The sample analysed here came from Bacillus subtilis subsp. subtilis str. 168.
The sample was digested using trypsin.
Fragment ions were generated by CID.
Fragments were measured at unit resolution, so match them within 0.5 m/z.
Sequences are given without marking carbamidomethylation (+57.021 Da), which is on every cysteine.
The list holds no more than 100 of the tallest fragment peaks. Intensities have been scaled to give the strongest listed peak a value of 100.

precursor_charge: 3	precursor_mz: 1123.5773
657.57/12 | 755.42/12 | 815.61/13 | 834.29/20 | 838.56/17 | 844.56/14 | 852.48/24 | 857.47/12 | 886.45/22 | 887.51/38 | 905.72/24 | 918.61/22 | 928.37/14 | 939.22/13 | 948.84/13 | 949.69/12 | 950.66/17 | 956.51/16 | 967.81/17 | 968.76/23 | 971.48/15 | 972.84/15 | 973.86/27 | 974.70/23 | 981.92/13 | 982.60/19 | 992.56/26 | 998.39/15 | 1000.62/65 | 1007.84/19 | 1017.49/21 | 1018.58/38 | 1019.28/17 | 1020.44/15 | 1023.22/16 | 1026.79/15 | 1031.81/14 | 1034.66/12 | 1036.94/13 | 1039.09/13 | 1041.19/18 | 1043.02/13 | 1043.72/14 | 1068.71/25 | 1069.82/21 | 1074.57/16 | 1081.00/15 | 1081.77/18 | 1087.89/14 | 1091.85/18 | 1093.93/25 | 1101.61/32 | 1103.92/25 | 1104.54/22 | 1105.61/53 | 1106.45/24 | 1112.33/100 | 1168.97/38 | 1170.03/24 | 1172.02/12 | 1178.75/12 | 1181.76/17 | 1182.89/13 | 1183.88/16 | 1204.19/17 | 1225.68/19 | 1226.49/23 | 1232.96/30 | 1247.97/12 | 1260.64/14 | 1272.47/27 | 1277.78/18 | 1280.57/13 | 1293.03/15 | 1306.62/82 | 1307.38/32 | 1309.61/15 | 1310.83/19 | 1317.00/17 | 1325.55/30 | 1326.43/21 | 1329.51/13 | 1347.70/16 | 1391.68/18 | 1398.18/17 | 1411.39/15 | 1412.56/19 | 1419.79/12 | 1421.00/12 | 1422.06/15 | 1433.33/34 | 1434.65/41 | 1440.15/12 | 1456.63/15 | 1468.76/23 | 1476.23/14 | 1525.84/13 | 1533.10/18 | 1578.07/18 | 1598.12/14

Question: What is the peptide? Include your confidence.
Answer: GLDMASKNSQDGISLIQTAEGALTETHAILQR
Confidence: 98%

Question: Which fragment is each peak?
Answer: 838.56 is y7, 1068.71 is y9, 1181.76 is y10, 1309.61 is y12, 1026.79 is y19^2, 1168.97 is y22^2, 1598.12 is b31^2, 886.45 is b9-H2O, 1069.82 is y9+i, 1182.89 is y10+i

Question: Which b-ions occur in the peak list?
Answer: b31.

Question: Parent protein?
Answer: Flagellin (B4122_1814, A0AAP1HAN7), residues 58 to 89; it is shared, with other genes numbering 1.

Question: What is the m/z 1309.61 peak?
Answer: m/z 1309.61 is due to y12, that is, the last 12 residues (GALTETHAILQR), charge 1+.

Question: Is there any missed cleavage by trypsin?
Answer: 1; cleavage was missed after K7.